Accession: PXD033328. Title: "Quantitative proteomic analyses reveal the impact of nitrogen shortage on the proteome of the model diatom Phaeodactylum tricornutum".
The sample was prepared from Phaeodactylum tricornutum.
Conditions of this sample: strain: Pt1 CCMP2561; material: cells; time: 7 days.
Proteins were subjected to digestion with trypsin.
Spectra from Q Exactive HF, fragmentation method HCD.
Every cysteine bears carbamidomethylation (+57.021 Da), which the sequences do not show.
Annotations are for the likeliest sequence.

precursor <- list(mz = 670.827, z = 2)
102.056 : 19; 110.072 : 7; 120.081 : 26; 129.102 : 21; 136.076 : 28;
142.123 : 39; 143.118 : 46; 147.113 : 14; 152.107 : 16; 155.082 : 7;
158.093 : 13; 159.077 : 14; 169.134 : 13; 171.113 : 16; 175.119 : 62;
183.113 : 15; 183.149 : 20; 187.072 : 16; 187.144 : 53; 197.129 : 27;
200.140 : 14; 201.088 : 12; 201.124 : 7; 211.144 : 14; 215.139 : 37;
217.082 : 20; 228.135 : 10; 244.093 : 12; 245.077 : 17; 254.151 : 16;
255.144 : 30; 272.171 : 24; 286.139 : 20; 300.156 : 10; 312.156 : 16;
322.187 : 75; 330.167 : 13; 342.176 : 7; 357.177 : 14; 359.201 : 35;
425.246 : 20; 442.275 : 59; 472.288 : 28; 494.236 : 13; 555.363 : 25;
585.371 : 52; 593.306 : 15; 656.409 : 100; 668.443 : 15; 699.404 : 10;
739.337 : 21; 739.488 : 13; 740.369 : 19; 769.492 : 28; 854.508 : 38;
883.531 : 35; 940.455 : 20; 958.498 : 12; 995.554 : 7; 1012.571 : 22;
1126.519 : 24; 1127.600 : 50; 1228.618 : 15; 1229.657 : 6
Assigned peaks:
ion	m/z
y_1 +R	175.119
y_2 +F	322.187
y_4 +GD	494.236
y_5 +V	593.306
y_6 +F	740.369
y_8 +AE	940.455
y_10 +GE	1126.519
b_2 +LT	215.139
y_1-NH3	158.093
b_2-H2O	197.129
b_3-H2O	254.151
a_2	187.144
imm(E)	102.056
imm(F)	120.081
Best hit: LTGEAEFVGDFR (confidence 99%)
Mods: none | Elemental formula: C60H89N15O20 | Calculated monoisotopic mass: 1339.6408 Da | Intensity explained: 27% | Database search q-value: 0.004 | Residues the ladder does not order: L1-T2, G3-E4, A5-E6, G9-D10